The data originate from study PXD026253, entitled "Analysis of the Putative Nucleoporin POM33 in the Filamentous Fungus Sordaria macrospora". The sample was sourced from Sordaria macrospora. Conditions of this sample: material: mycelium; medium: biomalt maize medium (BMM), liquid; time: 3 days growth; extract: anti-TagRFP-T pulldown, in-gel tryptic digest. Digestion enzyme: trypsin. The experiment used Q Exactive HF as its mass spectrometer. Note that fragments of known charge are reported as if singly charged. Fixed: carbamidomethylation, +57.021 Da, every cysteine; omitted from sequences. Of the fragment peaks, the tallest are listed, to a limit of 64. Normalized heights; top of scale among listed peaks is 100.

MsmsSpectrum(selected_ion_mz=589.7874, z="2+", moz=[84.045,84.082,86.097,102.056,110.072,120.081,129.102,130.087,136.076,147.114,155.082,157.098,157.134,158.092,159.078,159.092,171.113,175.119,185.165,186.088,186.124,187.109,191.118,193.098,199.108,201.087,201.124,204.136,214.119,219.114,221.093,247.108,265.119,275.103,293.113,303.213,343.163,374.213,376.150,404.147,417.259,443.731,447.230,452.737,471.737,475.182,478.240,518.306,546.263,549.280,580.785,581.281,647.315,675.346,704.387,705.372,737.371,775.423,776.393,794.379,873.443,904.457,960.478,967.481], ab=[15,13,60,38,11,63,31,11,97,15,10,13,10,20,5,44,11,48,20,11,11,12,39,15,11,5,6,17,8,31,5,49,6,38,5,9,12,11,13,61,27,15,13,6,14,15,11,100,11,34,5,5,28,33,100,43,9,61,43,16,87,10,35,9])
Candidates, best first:
#1 [-17.0265]-QYEAWTNKR (fairly confident)
PTMs: cyclisation to pyroglutamate on the N-terminus | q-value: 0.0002 | Order taken from the database: Q1-Y2
Ion assignments: 84.045 (a1) | 84.082 (K-NH3 immonium) | 102.056 (E immonium) | 136.076 (Y immonium) | 158.092 (y1-NH3) | 159.092 (W immonium) | 175.119 (y1) | 201.087 (int. EA) | 247.108 (a2) | 265.119 (int. YE-CO) | 275.103 (b2) | 293.113 (int. YE) | 303.213 (y2) | 376.150 (a3) | 404.147 (b3) | 417.259 (y3) | 443.731 (y7-H2O²⁺) | 452.737 (y7²⁺) | 475.182 (b4) | 518.306 (y4) | 580.785 (prec-H2O²⁺) | 704.387 (y5) | 775.423 (y6) | 904.457 (y7)